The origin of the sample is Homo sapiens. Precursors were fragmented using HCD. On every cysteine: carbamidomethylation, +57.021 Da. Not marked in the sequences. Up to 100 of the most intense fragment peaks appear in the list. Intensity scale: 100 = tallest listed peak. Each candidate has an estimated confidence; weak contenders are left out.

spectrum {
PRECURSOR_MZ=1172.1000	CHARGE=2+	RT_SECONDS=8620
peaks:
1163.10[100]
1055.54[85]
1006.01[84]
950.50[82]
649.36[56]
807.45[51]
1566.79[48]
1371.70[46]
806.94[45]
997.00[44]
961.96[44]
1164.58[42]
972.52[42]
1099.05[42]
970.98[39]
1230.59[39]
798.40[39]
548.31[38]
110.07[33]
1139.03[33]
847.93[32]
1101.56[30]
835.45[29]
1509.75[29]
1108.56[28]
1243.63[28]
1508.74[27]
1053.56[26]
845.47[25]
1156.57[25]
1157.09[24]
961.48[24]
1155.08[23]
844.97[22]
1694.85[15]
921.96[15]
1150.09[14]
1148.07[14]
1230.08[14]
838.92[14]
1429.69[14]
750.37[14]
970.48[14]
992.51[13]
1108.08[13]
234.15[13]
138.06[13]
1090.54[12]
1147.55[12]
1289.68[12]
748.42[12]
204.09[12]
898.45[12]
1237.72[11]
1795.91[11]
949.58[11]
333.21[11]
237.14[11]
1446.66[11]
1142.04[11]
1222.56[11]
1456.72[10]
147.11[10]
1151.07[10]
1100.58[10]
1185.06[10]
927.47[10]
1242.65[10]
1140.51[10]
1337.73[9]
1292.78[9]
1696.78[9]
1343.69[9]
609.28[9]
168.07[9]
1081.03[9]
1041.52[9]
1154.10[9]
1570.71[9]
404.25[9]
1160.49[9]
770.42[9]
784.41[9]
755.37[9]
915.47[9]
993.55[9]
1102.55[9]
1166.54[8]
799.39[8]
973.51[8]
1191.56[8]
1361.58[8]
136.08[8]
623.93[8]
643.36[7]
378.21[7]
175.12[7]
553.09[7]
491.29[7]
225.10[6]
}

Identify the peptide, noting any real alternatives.
[+42.0106]-SGQSLTDRITAAQHSVTGSAVSK (99%)

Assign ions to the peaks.
1163.10: parent-H2O 2+
1055.54: b21 2+
1006.01: b20 2+
649.36: y7
807.45: y16 2+ isotope
1371.70: b13
806.94: y16 2+
997.00: b20-H2O 2+
961.96: b19-NH3 2+
972.52: y10
1099.05: b22 2+
798.40: b15 2+
548.31: y6
110.07: imm H
847.93: b16 2+
1101.56: b10
835.45: y9
1509.75: b14 isotope
1243.63: b12
1508.74: b14
961.48: b19-H2O 2+
1694.85: b16
838.92: b16-H2O 2+
970.48: b19 2+
234.15: y2
1090.54: b22-NH3 2+
748.42: y8
898.45: b17 2+
1795.91: b17
333.21: y3
147.11: y1
1100.58: y11
1242.65: y13
1343.69: y14
404.25: y4
491.29: y5
225.10: internal HS